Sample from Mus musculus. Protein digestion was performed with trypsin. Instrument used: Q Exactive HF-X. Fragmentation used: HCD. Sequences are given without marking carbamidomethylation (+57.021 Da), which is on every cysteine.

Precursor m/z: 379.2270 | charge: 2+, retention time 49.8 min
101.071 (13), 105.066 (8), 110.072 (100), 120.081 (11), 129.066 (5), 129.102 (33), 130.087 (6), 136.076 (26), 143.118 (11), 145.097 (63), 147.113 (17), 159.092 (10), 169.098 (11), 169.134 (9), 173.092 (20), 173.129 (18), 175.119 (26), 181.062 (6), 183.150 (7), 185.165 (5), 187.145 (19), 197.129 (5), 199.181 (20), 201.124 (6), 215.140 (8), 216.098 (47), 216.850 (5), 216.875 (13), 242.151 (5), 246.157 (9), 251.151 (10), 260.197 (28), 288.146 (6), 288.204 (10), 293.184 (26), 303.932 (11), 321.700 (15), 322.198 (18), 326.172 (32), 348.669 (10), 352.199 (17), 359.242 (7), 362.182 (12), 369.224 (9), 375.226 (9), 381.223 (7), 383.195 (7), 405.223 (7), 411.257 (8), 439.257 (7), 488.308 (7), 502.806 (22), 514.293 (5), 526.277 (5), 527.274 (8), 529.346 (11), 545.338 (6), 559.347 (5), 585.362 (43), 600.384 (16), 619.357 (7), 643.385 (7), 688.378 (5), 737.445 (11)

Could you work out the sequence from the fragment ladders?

Precursor m/z 379.2270, charge 2+, neutral mass 756.439 Da.

Reading from the C-terminal end, the y series starts at water plus a proton (19.018):
y1 147.113: +128.095 = K
y2 260.197: +113.084 = L/I
y3 375.226: +115.029 = D
y4 488.308: +113.082 = L/I
y5 585.362: +97.054 = P
Remainder from the last y ion to MH+: 172.08 = perhaps A + T (order unknown)

So far the sequence reads [172.08 Da]PLDLK, with masses in place of the unread parts. Any L could be I.

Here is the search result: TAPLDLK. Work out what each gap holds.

172.08 = TA (calculated 172.085)
The peptide's calculated mass is 756.438 Da.

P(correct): 0.98
What each peak is: 145.10 [a2] | 585.36 [y5] | 129.10 [y1-H2O] | 326.17 [internal-PLD] | 260.20 [y2] | 293.18 [y5 2+] | 173.09 [b2] | 147.11 [y1] | 375.23 [y3] | 439.26 [internal-PLDL] | 488.31 [y4] | 130.09 [y1-NH3] | 242.15 [a3]